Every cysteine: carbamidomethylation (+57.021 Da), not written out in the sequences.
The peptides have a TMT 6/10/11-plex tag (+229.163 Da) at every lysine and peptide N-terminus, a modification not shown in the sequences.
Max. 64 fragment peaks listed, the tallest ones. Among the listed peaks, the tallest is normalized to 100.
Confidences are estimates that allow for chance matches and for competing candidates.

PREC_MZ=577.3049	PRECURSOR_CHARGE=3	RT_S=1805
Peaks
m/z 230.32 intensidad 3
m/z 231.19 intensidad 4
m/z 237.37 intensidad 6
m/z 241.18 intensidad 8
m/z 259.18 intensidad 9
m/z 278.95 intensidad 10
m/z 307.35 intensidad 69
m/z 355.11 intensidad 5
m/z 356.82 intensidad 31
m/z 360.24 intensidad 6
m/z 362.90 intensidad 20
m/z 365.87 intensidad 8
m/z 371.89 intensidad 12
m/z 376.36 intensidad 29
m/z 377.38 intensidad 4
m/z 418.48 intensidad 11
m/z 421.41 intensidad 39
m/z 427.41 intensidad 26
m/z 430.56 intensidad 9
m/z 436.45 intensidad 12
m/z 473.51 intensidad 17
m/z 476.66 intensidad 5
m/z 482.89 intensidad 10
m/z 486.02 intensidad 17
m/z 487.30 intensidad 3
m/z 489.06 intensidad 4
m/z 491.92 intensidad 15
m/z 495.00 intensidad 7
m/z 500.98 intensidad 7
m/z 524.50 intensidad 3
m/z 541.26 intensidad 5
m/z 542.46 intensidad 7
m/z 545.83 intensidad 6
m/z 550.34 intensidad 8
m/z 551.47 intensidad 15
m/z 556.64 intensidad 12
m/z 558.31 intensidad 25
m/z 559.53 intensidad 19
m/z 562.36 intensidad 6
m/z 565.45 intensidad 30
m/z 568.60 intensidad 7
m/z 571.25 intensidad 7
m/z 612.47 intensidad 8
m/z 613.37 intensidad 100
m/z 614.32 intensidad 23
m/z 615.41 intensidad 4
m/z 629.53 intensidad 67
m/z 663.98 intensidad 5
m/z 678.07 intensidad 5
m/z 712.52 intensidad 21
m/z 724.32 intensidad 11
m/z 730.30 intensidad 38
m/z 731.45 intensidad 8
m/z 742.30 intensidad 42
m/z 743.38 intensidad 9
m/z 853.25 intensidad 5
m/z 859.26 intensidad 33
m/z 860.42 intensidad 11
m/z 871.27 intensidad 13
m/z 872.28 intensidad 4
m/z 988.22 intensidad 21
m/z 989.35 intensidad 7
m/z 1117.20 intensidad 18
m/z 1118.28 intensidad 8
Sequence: AEGAATEEEGT[Dehydrated]PK (90%)
Calculated mass: 1728.8936 Da; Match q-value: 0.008; Source protein: Brain acid soluble protein 1 (BASP1, P80723); Residues: 26-38; Neutral mass: 1728.893 Da; Residues whose order the peaks leave open: A1-G3
Assigned peaks:
237.37  y2(2+)
278.95  y3(2+)
307.35  y4(2+)
356.82  b6-18(2+)
365.87  b6(2+)
371.89  y5(2+)
376.36  y1
377.38  y1 isotope
421.41  b7-18(2+)
427.41  y6-18(2+)
430.56  b7(2+)
436.45  y6(2+)
473.51  y2
487.30  b3
491.92  y7-18(2+)
500.98  y7(2+)
550.34  b9-18(2+)
551.47  y8(2+)
558.31  b4
613.37  y4
614.32  y4 isotope
629.53  b11(2+)
678.07  b12(2+)
724.32  y5-18
730.30  b6
731.45  b6 isotope
742.30  y5
743.38  y5 isotope
859.26  b7
860.42  b7 isotope
871.27  y6
872.28  y6 isotope

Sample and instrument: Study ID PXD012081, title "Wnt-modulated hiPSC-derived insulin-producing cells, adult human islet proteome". The biological source of the sample is Homo sapiens. The study tests whether modulating Wnt signalling (WNT3A, WNT4, WNT5A, WNT5B, WNT5A plus WNT5B, or the tankyrase inhibitor G007-LK) helps hiPSC-derived stage 7 insulin-producing cells mature toward adult human islets. Cells from three hiPSC lines at stages S6, S7 day 7, S7 day 14 and Wnt-modulated S7 cells, together with pooled adult human islets, were compared by TMT 11-plex global proteomics. Each LC-MS run is one basic-pH fraction of a multiplexed pool, so each run holds all conditions. Conditions of this sample: run type: fraction series; material: hiPSC-derived pancreatic endocrine cells and adult pancreatic islets (mixed in TMT pool); extract: basic pH reversed-phase peptide fraction. Digestion was done with trypsin. Acquisition details: instrument Orbitrap Fusion, fragmentation CID. Fragment m/z values are accurate only to about 0.5.